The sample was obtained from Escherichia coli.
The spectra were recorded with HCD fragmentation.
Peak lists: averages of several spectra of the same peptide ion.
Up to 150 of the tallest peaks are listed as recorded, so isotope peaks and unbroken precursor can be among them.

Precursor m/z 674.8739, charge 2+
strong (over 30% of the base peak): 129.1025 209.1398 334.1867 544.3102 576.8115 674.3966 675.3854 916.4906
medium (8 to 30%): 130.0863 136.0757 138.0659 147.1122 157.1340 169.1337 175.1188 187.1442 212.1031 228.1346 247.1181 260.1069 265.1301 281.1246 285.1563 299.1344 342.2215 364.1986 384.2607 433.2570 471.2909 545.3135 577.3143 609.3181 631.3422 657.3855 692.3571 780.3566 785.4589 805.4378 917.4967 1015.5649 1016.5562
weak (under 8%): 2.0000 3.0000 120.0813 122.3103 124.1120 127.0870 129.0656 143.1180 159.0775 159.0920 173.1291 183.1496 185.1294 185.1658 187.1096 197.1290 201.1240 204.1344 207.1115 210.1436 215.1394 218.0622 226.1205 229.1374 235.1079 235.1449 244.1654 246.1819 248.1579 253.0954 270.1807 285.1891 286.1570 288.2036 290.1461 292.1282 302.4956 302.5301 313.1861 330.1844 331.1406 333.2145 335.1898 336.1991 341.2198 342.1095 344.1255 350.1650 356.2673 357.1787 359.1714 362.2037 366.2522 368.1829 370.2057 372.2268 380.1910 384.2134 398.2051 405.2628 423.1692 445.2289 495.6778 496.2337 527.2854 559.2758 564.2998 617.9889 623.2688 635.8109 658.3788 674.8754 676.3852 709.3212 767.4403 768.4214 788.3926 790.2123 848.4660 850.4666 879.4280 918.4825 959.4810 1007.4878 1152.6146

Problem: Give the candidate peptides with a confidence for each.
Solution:
  PVHVMQLPNSVK | secure

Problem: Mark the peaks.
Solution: [(147.11, "y(1)"), (246.18, "y(2)"), (333.21, "y(3)"), (544.31, "y(5)"), (657.39, "y(6)"), (785.46, "y(7)"), (916.49, "y(8)"), (1015.56, "y(9)"), (1152.61, "y(10)"), (576.81, "y(10)(2+)"), (197.13, "b(2)"), (334.19, "b(3)"), (433.26, "b(4)"), (564.30, "b(5)"), (692.36, "b(6)"), (805.44, "b(7)"), (129.10, "y(1)-H2O"), (130.09, "y(1)-NH3"), (527.29, "y(5)-NH3"), (767.44, "y(7)-H2O"), (768.42, "y(7)-NH3"), (169.13, "a(2)"), (405.26, "a(4)"), (674.88, "precursor(2+)"), (281.12, "int. PNS-H2O"), (299.13, "int. PNS"), (336.20, "int. VHV"), (359.17, "int. VMQ"), (398.21, "int. PNSV"), (496.23, "int. HVMQ"), (335.19, "b(3) 13C"), (545.31, "y(5) 13C"), (577.31, "y(10)(2+) 13C"), (658.38, "y(6) 13C"), (917.50, "y(8) 13C"), (1016.56, "y(9) 13C")]

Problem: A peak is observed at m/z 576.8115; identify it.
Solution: The peak at m/z 576.8115 is the ion y(10)(2+), which here means the last 10 residues (HVMQLPNSVK), charge 2+.

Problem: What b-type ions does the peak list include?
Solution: b2, b3, b4, b5, b6 and b7.

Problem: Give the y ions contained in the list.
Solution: y1, y2, y3, y5, y6, y7, y8, y9 and y10.